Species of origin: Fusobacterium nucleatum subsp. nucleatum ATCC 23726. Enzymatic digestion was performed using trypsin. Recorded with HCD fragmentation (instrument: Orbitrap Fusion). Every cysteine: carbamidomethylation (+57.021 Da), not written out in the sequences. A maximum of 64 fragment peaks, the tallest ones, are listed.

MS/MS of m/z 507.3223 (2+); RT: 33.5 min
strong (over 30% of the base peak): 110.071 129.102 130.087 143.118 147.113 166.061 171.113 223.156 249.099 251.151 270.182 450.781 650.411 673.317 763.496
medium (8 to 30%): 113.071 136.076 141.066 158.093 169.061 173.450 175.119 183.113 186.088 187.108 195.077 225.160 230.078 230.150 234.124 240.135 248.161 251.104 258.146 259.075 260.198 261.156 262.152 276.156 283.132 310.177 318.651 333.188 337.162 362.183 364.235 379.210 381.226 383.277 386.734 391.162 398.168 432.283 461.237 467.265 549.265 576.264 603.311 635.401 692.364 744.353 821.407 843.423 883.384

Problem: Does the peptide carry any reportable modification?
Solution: Negative.

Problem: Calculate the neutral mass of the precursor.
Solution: 1012.630 Da, calculated as (m/z − 1.00728) × 2.

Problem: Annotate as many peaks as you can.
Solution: 147.113 [y1 +K] | 381.226 [y3 +PH] | 650.411 [y5 +IR] | 763.496 [y6 +L] | 450.781 [y7^2+ +H] | 251.151 [b2 +IH] | 364.235 [b3 +L] | 129.102 [y1-H2O] | 130.087 [y1-NH3] | 223.156 [a2] | 383.277 [int. LIR] | 110.071 [immonium H]

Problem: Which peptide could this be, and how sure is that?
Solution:
1. IHLIRPHK	confident

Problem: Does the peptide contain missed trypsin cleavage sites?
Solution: None were missed.

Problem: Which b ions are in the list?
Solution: b2 and b3.

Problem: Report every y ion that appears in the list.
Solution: y1, y3, y5, y6 and y7.

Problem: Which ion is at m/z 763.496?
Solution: At m/z 763.496: y6, corresponding to the last 6 residues (LIRPHK), charge 1+.